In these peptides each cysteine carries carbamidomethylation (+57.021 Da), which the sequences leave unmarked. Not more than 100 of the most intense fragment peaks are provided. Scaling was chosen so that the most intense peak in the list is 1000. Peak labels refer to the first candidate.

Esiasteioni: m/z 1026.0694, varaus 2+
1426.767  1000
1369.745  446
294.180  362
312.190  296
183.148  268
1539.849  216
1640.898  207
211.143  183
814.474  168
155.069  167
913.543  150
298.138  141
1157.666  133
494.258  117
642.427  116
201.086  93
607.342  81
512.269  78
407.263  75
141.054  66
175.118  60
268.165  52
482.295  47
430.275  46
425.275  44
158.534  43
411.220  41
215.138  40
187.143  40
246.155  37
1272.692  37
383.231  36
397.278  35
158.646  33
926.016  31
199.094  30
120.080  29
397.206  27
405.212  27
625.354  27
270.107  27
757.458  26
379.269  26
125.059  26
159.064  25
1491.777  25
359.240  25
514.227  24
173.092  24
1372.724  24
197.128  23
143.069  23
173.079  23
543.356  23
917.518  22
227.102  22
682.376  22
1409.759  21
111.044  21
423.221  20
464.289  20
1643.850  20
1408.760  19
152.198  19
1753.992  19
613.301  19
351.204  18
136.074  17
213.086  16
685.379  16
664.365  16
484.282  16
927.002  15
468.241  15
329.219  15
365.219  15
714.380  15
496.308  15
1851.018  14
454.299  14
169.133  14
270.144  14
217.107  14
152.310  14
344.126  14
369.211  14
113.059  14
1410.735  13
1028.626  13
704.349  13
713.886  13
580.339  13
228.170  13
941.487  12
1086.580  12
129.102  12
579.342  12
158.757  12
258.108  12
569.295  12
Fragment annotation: 173.092 -> a2+, 175.118 -> y1+, 183.148 -> int. PI-CO, 187.143 -> int. IT-CO, 197.128 -> int. IT-H2O, 201.086 -> b2+, 211.143 -> int. PI, 213.086 -> int. PD, 215.138 -> int. IT, 227.102 -> int. EP, 246.155 -> y2+, 268.165 -> int. IGP, 270.107 -> int. GPD, 270.144 -> a3+, 294.180 -> int. PIT-H2O, 298.138 -> b3+, 312.190 -> int. PIT, 344.126 -> int. PDM, 359.240 -> y3+, 369.211 -> int. TIGP, 397.278 -> int. VIAL, 411.220 -> b4+, 425.275 -> int. PITI, 430.275 -> y4+, 482.295 -> int. PITIG, 494.258 -> b5-H2O+, 512.269 -> b5+, 543.356 -> y5+, 579.342 -> y11++, 607.342 -> b6-H2O+, 613.301 -> int. PDMLVG, 625.354 -> b6+, 642.427 -> y6+, 664.365 -> b7-H2O+, 682.376 -> b7+, 685.379 -> y13++, 713.886 -> y14++, 757.458 -> y7+, 814.474 -> y8+, 913.543 -> y9+, 926.016 -> y18++, 1157.666 -> y11+, 1272.692 -> y12+, 1369.745 -> y13+, 1408.760 -> y14-H2O+, 1409.759 -> y14-H2O+ M+1, 1426.767 -> y14+, 1539.849 -> y15+, 1640.898 -> y16+, 1753.992 -> y17+, 1851.018 -> y18+
Candidate peptides:
  AEPITIGPDMLVGDVIALAR (confidence 99%)
PTMs: none
Monoisotopic mass: 2050.1133 Da
Mass error: +5.4 ppm
Intensity explained: 81%
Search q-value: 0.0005
Neutral mass: 2050.124 Da
Peptide ends: one end was not made by the enzyme

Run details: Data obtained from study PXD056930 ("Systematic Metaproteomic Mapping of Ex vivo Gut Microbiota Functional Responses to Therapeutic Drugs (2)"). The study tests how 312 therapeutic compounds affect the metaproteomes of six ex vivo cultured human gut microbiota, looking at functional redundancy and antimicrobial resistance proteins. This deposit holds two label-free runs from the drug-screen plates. Sample details: organism: human gut metagenome; material: feces (ex vivo cultured gut microbiota). Peptides were generated by digestion with trypsin. Instrument = Orbitrap Exploris 480; fragmentation = HCD.